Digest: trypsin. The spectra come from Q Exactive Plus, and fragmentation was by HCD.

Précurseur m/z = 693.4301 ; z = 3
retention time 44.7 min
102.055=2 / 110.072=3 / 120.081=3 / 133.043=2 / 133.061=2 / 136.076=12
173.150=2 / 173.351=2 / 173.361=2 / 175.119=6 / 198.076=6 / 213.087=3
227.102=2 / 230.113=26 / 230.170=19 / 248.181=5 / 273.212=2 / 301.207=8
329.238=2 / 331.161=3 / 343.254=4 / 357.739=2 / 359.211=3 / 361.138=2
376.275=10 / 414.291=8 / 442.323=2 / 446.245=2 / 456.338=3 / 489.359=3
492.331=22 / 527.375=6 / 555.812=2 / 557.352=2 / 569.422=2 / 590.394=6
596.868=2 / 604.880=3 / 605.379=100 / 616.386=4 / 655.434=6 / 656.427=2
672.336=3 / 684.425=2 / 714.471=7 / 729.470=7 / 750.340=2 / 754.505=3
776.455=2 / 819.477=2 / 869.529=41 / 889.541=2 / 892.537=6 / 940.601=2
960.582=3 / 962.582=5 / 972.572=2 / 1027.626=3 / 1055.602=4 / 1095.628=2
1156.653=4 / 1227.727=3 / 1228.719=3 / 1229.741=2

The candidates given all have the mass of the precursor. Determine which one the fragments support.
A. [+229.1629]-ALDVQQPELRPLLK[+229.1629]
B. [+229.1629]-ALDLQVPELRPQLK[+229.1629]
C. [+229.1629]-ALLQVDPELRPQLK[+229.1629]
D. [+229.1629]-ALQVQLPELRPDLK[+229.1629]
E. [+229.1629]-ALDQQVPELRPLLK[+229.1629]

[+229.1629]-ALLQVDPELRPQLK[+229.1629], choice C. Matches (b and y ions) = 5 for A, 11 for B, 15 for C, 5 for D and 5 for E.

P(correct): 99%
Assigned peaks: 376.275 [y1]; 489.359 [y2]; 714.471 [y4]; 357.739 [y4^2]; 492.331 [y6^2]; 605.379 [y8^2]; 776.455 [y11^2]; 889.541 [y13^2]; 301.207 [b1]; 414.291 [b2]; 527.375 [b3]; 655.434 [b4]; 754.505 [b5]; 869.529 [b6]; 1095.628 [b8]; 596.868 [y8-NH3^2]; 273.212 [a1]; 213.087 [internal DP]; 227.102 [internal PE]; 102.055 [immonium E]; 230.170 [whole tag]